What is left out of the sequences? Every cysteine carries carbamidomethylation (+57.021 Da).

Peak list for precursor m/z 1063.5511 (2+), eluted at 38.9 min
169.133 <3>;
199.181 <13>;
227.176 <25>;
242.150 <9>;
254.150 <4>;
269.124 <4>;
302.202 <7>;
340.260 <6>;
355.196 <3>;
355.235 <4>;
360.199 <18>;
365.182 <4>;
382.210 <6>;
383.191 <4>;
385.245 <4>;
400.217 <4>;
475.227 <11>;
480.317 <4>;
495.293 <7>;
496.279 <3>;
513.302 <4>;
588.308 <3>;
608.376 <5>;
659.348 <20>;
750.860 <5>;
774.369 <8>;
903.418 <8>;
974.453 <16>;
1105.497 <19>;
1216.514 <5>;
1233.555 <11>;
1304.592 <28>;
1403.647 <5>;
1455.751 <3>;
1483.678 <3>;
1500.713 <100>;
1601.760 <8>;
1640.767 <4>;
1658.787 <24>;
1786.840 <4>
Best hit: ILLQGTPVAQMAEDAIDANR (near certain)
Modifications: none
Formula: C90H152N26O31S
Precursor mass error: +1.8 ppm
Explained intensity: 84%
Bonds covered: 15 of 19
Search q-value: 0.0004
Observed mass: 2125.088 Da
Stretches of unproven order: P7-V8, A18-R20
Ion assignments:
169.133 <3> ?;
199.181 <13> a2;
227.176 <25> b2;
242.150 <9> internal-LQ;
254.150 <4> ?;
269.124 <4> ?;
302.202 <7> ?;
340.260 <6> b3;
355.196 <3> internal-GTPV;
355.235 <4> internal-LLQ;
360.199 <18> y3;
365.182 <4> ?;
382.210 <6> ?;
383.191 <4> ?;
385.245 <4> ?;
400.217 <4> internal-LQGT;
475.227 <11> y4;
480.317 <4> ?;
495.293 <7> ?;
496.279 <3> ?;
513.302 <4> ?;
588.308 <3> y5;
608.376 <5> b6-18;
659.348 <20> y6;
750.860 <5> y14(2+);
774.369 <8> y7;
903.418 <8> y8;
974.453 <16> y9;
1105.497 <19> y10;
1216.514 <5> ?;
1233.555 <11> y11;
1304.592 <28> y12;
1403.647 <5> ?;
1455.751 <3> ?;
1483.678 <3> y14-17;
1500.713 <100> y14;
1601.760 <8> y15;
1640.767 <4> y16-18;
1658.787 <24> y16;
1786.840 <4> y17

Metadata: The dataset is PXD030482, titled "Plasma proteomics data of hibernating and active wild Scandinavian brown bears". The sample was prepared from Ursus arctos arctos. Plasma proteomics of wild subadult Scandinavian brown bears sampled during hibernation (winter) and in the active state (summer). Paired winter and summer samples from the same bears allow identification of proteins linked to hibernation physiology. Recorded for this sample: material: blood plasma (EDTA); extract: 50K MWCO filter permeate. The digestion used trypsin. Which instrument and fragmentation? Q Exactive HF and HCD.